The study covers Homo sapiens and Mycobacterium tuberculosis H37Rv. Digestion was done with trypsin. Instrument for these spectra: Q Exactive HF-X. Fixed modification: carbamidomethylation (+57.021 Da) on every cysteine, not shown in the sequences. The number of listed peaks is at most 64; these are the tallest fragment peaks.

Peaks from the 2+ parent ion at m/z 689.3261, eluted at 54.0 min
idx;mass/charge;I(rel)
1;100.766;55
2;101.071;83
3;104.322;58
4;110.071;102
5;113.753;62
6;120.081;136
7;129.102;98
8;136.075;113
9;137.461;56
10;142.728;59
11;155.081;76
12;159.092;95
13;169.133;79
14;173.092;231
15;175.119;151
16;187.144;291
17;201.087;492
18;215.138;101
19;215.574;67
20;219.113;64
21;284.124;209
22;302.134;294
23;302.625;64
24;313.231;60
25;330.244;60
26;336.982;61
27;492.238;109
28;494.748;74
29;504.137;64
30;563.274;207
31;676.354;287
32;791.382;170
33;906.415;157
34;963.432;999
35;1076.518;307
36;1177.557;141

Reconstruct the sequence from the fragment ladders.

Precursor m/z 689.3261, charge 2+, neutral mass 1376.638 Da.

y-ion ladder, read starting at the C-terminus, from H2O plus a proton (19.018):
y1 175.119: +156.101 = R
y3 492.238: +317.119 = possibly M + W
y4 563.274: +71.036 = A
y5 676.354: +113.080 = L/I
y6 791.382: +115.028 = D
y7 906.415: +115.033 = D
y8 963.432: +57.017 = G
y9 1076.518: +113.086 = L/I
y10 1177.557: +101.039 = T
MH+ exceeds the last y ion by 200.09, corresponding to possibly A + E

Start at 1.007 (a proton) and follow the b series from the N-terminus:
b2 201.087: +200.080 = possibly A + E
b3 302.134: +101.047 = T

The steps fix <200.080>TLGDDLA<317.119>R, where a mass stands for residues that they leave open. L is written for L/I.

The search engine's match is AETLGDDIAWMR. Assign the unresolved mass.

- AE: calculated 200.080, observed 200.080
- WM: calculated 317.120, observed 317.119
Calculated mass 1376.639 Da; observed 1376.638 Da.

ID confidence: almost certain, 99%
Ions assigned:
  159.092 W immonium
  173.092 a2
  175.119 y1
  187.144 internal-TL-CO
  201.087 b2
  215.138 internal-TL
  284.124 b3-H2O
  302.134 b3
  492.238 y3
  563.274 y4
  676.354 y5
  791.382 y6
  906.415 y7
  963.432 y8
  1076.518 y9
  1177.557 y10